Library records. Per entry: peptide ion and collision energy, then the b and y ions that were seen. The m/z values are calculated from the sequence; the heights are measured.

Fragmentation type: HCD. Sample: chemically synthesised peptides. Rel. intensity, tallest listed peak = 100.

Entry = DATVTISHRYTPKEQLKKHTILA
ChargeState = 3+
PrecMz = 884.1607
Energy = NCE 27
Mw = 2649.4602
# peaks
Mz 187.0713 Int 19 = b2
Mz 288.1190 Int 77 = b3
Mz 387.1874 Int 27 = b4
Mz 703.4299 Int 23 = y12++
Mz 800.4099 Int 33 = b14++
Mz 864.4392 Int 28 = b15++
Mz 1025.5814 Int 43 = y17++
Mz 1049.0762 Int 27 = b18++
Mz 1082.1235 Int 32 = y18++
Mz 1132.6473 Int 100 = y19++
//

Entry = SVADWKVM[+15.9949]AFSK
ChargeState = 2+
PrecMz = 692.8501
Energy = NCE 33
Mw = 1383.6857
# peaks
Mz 147.1128 Int 23 = y1
Mz 187.1077 Int 100 = b2
Mz 234.1448 Int 45 = y2
Mz 258.1448 Int 17 = b3
Mz 373.1718 Int 27 = b4
Mz 381.2133 Int 16 = y3
Mz 413.7282 Int 5 = y7++
Mz 452.2504 Int 18 = y4
Mz 506.7679 Int 21 = y8++
Mz 559.2511 Int 8 = b5
Mz 564.2813 Int 11 = y9++
Mz 599.2858 Int 24 = y5
Mz 599.7999 Int 28 = y10++
Mz 649.3341 Int 6 = y11++
Mz 687.3461 Int 3 = b6
Mz 698.3542 Int 47 = y6
Mz 786.4145 Int 10 = b7
Mz 826.4492 Int 35 = y7
Mz 933.4499 Int 3 = b8
Mz 1004.4870 Int 4 = b9
Mz 1012.5284 Int 23 = y8
Mz 1127.5554 Int 13 = y9
Mz 1151.5554 Int 2 = b10
Mz 1198.5925 Int 23 = y10
//

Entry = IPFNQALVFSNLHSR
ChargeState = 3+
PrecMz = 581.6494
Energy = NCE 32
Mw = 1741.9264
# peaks
Mz 175.1190 Int 19 = y1
Mz 200.1086 Int 9 = y3++
Mz 211.1441 Int 16 = b2
Mz 256.6506 Int 5 = y4++
Mz 262.1510 Int 17 = y2
Mz 313.6721 Int 5 = y5++
Mz 357.1881 Int 15 = y6++
Mz 399.2099 Int 35 = y3
Mz 430.7223 Int 28 = y7++
Mz 480.2565 Int 9 = y8++
Mz 512.2939 Int 25 = y4
Mz 572.3171 Int 9 = y10++
Mz 600.3140 Int 18 = b5
Mz 626.3369 Int 25 = y5
Mz 671.3511 Int 59 = b6
Mz 693.3679 Int 12 = y12++
Mz 713.3689 Int 80 = y6
Mz 766.9020 Int 11 = y13++
Mz 784.4352 Int 30 = b7
Mz 815.4285 Int 15 = y14++
Mz 860.4373 Int 100 = y7
Mz 883.5036 Int 19 = b8
Mz 959.5057 Int 42 = y8
Mz 1072.5898 Int 14 = y9
Mz 1143.6270 Int 11 = y10
//

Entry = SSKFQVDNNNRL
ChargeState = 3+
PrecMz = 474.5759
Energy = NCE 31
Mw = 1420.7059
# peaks
Mz 132.1019 Int 8 = y1
Mz 175.0713 Int 14 = b2
Mz 288.2030 Int 7 = y2
Mz 303.1663 Int 12 = b3
Mz 402.2459 Int 33 = y3
Mz 450.2347 Int 20 = b4
Mz 516.2889 Int 45 = y4
Mz 560.2807 Int 17 = y9++
Mz 578.2933 Int 55 = b5
Mz 624.3282 Int 13 = y10++
Mz 630.3318 Int 92 = y5
Mz 677.3617 Int 12 = b6
Mz 745.3588 Int 100 = y6
Mz 792.3887 Int 7 = b7
Mz 844.4272 Int 21 = y7
Mz 972.4857 Int 8 = y8
Mz 1119.5542 Int 11 = y9
//

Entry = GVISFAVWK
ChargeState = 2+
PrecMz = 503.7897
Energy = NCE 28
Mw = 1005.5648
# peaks
Mz 147.1128 Int 9 = y1
Mz 157.0972 Int 18 = b2
Mz 270.1812 Int 13 = b3
Mz 325.6867 Int 1 = y5++
Mz 333.1921 Int 28 = y2
Mz 357.2133 Int 8 = b4
Mz 425.7447 Int 12 = y7++
Mz 432.2605 Int 7 = y3
Mz 503.2976 Int 28 = y4
Mz 575.3188 Int 1 = b6
Mz 650.3661 Int 53 = y5
Mz 737.3981 Int 100 = y6
Mz 850.4822 Int 55 = y7
Mz 860.4665 Int 1 = b8
//

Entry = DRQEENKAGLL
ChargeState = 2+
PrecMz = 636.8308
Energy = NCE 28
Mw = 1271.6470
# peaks
Mz 132.1019 Int 8 = y1
Mz 245.1860 Int 17 = y2
Mz 272.1353 Int 13 = b2
Mz 302.2074 Int 5 = y3
Mz 373.2445 Int 10 = y4
Mz 400.1939 Int 8 = b3
Mz 450.7121 Int 18 = b7++
Mz 486.2307 Int 82 = b8++
Mz 501.3395 Int 10 = y5
Mz 514.7414 Int 78 = b9++
Mz 529.2365 Int 28 = b4
Mz 571.2834 Int 100 = b10++
Mz 579.3173 Int 93 = y10++
Mz 615.3824 Int 10 = y6
Mz 658.2791 Int 43 = b5
Mz 744.4250 Int 5 = y7
Mz 772.3220 Int 49 = b6
Mz 873.4677 Int 2 = y8
Mz 900.4170 Int 46 = b7
Mz 971.4541 Int 16 = b8
Mz 1001.5262 Int 4 = y9
Mz 1028.4756 Int 9 = b9
//

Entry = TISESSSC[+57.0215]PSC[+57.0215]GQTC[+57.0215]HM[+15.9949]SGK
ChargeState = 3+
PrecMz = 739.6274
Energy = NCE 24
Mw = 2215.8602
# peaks
Mz 215.1390 Int 23 = b2
Mz 291.1663 Int 1 = y3
Mz 302.1711 Int 5 = b3
Mz 575.2606 Int 1 = y5
Mz 683.2709 Int 9 = y12++
Mz 735.2913 Int 1 = y6
Mz 763.2862 Int 7 = y13++
Mz 806.8022 Int 7 = y14++
Mz 850.3182 Int 9 = y15++
Mz 893.8342 Int 23 = y16++
Mz 958.3555 Int 11 = y17++
Mz 1001.8715 Int 100 = y18++
Mz 1365.5344 Int 2 = y12
//

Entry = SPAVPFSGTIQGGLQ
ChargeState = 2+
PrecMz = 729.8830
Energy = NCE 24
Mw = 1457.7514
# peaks
Mz 147.0764 Int 100 = y1
Mz 185.0921 Int 2 = b2
Mz 256.1292 Int 37 = b3
Mz 260.1605 Int 21 = y2
Mz 317.1819 Int 8 = y3
Mz 355.1976 Int 57 = b4
Mz 374.2034 Int 27 = y4
Mz 452.2504 Int 1 = b5
Mz 502.2620 Int 19 = y5
Mz 599.3188 Int 7 = b6
Mz 615.3461 Int 4 = y6
Mz 686.3508 Int 4 = b7
Mz 716.3937 Int 2 = y7
Mz 743.3723 Int 1 = b8
Mz 773.4152 Int 3 = y8
Mz 844.4199 Int 5 = b9
Mz 860.4472 Int 5 = y9
Mz 957.5040 Int 13 = b10
Mz 1007.5156 Int 1 = y10
Mz 1085.5626 Int 23 = b11
Mz 1104.5684 Int 59 = y11
Mz 1142.5841 Int 12 = b12
Mz 1199.6055 Int 29 = b13
Mz 1203.6368 Int 1 = y12
Mz 1312.6896 Int 42 = b14
//

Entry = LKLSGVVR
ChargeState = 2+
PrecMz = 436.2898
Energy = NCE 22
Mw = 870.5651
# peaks
Mz 175.1190 Int 2 = y1
Mz 242.1863 Int 35 = b2
Mz 274.1874 Int 1 = y2
Mz 315.7003 Int 1 = y6++
Mz 355.2704 Int 9 = b3
Mz 373.2558 Int 1 = y3
Mz 379.7478 Int 28 = y7++
Mz 430.2773 Int 7 = y4
Mz 442.3024 Int 2 = b4
Mz 499.3239 Int 1 = b5
Mz 517.3093 Int 30 = y5
Mz 598.3923 Int 1 = b6
Mz 630.3933 Int 100 = y6
Mz 697.4607 Int 1 = b7
Mz 758.4883 Int 2 = y7
//

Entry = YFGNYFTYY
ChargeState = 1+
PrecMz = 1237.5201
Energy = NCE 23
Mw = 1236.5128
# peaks
Mz 311.1390 Int 10 = b2
Mz 345.1445 Int 12 = y2
Mz 368.1605 Int 2 = b3
Mz 446.1922 Int 8 = y3
Mz 482.2034 Int 48 = b4
Mz 593.2606 Int 21 = y4
Mz 645.2667 Int 100 = b5
Mz 756.3239 Int 20 = y5
Mz 792.3351 Int 94 = b6
Mz 870.3668 Int 4 = y6
Mz 893.3828 Int 78 = b7
Mz 927.3883 Int 15 = y7
Mz 1056.4462 Int 95 = b8
Mz 1074.4567 Int 6 = y8
//

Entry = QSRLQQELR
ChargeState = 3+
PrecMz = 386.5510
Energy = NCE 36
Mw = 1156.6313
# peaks
Mz 175.1190 Int 100 = y1
Mz 288.2030 Int 89 = y2
Mz 417.2456 Int 35 = y3
Mz 471.7776 Int 4 = y7++
Mz 485.2831 Int 43 = b4
Mz 515.2936 Int 11 = y8++
Mz 545.3042 Int 28 = y4
Mz 613.3416 Int 11 = b5
Mz 673.3628 Int 5 = y5
Mz 786.4468 Int 5 = y6
//